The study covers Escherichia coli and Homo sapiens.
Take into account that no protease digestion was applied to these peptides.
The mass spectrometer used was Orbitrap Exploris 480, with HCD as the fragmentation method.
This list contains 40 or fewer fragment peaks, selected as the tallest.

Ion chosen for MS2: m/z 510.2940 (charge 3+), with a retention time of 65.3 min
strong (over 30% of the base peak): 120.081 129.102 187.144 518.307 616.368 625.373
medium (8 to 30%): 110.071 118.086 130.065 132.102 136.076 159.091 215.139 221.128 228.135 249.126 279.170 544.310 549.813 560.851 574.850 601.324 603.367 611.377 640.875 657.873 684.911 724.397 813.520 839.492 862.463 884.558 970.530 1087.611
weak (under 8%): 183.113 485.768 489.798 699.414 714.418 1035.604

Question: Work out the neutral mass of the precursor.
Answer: 1527.860 Da; that is (m/z − 1.00728) times 3.

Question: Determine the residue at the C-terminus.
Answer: Residue: valine (V).

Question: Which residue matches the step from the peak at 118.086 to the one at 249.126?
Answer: The residue mass of methionine (M) is 131.040, which matches the gap of 131.040.

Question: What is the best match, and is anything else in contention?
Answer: TLLNPKGRIWTMV - confident

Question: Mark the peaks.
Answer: 187.14 a2, 215.14 b2, 544.31 y9 2+, 1087.61 y9, 118.09 y1, 159.09 imm(W), 657.87 y11 2+, 862.46 y7, 640.88 b11 2+, 249.13 y2, 601.32 y10 2+, 714.42 y12 2+

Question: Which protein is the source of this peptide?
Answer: ATP-citrate synthase (ACLY, P53396, Homo sapiens), residues 267 to 279.

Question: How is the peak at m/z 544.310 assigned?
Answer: That peak, m/z 544.310, is y9 2+: the last 9 residues (PKGRIWTMV), charge 2+.

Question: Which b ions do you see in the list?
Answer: b2 and b11.